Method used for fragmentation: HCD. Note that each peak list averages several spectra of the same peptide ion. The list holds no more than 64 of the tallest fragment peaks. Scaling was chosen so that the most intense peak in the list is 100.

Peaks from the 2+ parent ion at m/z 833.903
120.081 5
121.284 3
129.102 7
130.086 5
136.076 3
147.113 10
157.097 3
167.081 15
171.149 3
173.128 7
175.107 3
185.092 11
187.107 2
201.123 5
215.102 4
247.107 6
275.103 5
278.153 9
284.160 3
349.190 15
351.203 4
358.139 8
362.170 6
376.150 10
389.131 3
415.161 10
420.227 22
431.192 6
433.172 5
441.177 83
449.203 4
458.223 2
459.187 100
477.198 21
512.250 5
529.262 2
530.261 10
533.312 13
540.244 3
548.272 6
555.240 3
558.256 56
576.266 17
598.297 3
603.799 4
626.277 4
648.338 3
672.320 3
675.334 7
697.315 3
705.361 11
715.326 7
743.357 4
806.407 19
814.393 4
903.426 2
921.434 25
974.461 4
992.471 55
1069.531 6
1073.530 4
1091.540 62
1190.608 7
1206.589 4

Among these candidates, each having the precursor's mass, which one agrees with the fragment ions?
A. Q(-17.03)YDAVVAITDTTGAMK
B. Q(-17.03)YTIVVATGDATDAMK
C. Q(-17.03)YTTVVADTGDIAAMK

C, which is Q(-17.03)YTTVVADTGDIAAMK.

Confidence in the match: high, 99%
Peak assignments: 129.102 (y1-H2O); 130.086 (y1-NH3); 136.076 (immonium Y); 147.113 (y1); 173.128 (TV-CO internal); 201.123 (TV internal); 247.107 (a2); 275.103 (b2); 278.153 (y2); 349.190 (y3); 358.139 (b3-H2O); 376.150 (b3); 389.131 (DTGD internal); 420.227 (y4); 449.203 (a4); 459.187 (b4-H2O); 477.198 (b4); 533.312 (y5); 548.272 (a5); 558.256 (b5-H2O); 576.266 (b5); 648.338 (y6); 675.334 (b6); 705.361 (y7); 806.407 (y8); 903.426 (y9-H2O); 921.434 (y9); 974.461 (y10-H2O); 992.471 (y10); 1073.530 (y11-H2O); 1091.540 (y11); 1190.608 (y12)